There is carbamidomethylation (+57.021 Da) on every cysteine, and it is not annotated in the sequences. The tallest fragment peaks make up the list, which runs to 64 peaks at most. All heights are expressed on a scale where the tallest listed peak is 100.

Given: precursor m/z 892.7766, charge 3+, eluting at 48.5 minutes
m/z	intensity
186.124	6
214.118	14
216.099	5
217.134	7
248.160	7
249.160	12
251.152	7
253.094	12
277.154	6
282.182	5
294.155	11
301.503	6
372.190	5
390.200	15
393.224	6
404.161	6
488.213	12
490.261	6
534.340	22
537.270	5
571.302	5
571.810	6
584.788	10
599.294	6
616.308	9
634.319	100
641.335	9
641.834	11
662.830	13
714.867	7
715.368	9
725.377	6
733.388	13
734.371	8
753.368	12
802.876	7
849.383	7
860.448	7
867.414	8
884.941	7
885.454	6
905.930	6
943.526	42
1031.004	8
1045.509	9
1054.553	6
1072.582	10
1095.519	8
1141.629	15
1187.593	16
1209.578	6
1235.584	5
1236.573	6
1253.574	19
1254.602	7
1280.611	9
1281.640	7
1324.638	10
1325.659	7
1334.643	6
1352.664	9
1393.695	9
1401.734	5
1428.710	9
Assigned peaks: {"y(4)": 390.200, "y(5)": 537.270, "y(6)": 634.319, "y(7)": 733.388, "y(9)": 943.526, "y(10)": 1072.582, "y(11)": 1187.593, "y(12)": 1324.638, "y(12)(2+)": 662.830, "y(17)(2+)": 905.930, "y(19)(2+)": 1031.004, "b(2)": 214.118, "b(4)": 372.190, "b(6)": 616.308, "b(7)": 753.368, "b(10)": 1095.519, "b(12)": 1253.574, "b(13)": 1352.664, "b(15)(2+)": 802.876, "b(16)(2+)": 867.414, "y(7)-H2O": 715.368, "y(10)-H2O": 1054.553, "y(24)-NH3(2+)": 1280.611, "b(6)-NH3": 599.294, "b(12)-H2O": 1235.584, "b(12)-NH3": 1236.573, "b(13)-H2O": 1334.643, "a(2)": 186.124, "a(7)": 725.377, "internal-NT": 216.099, "internal-IH": 251.152, "internal-HD": 253.094, "internal-NTGM": 404.161, "internal-PFGGE": 488.213}
Possible sequences:
* VNTGMIHINDGTVHDEPIVPFGGEK: 0.99
Share of listed intensity explained: 64%; Backbone bonds with an ion: 15 of 24; Order not shown by the fragments: V1-N2, T3-G4, M5-I6, N9-D10, G11-T12, P17-I18, G22-K25
Looks chimeric with: GVHVLAEEATALYEGAR [z=2] - b(3) 294.155, b(4) 393.224, y(11) 1209.578, y(13) 1393.695

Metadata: This sample is of Streptomyces peucetius subsp. caesius origin. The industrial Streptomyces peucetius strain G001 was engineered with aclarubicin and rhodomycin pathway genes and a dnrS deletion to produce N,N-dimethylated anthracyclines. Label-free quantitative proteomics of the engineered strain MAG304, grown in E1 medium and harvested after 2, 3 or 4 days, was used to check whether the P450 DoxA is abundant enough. Proteolytic enzyme: trypsin. Data were collected with HCD fragmentation on Q Exactive HF.